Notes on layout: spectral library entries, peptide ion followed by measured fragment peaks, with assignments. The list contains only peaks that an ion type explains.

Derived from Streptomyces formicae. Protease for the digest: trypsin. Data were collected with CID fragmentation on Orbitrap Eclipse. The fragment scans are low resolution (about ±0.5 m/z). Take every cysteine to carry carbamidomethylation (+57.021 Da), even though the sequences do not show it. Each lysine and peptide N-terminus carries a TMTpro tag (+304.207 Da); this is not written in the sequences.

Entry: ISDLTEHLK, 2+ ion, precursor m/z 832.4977
390.27  15 (a1+), 418.27  34 (b1+), 451.28  96 (y1+), 564.40  62 (y2+), 620.40  91 (b3+), 701.45  76 (y3+), 733.41  34 (b4+), 812.57  16 (y4-H2O+),
823.51  63 (precursor-H2O++), 931.55  31 (y5+), 963.53  73 (b6+), 1044.71  92 (y6+), 1100.57  81 (b7+), 1101.55  16 (b7+ isotope), 1159.65  25 (y7+), 1213.69  99 (b8+),
1214.57  14 (b8+ isotope), 1246.69  100 (y8+), 1247.68  15 (y8+ isotope)
Assignment confidence: 99%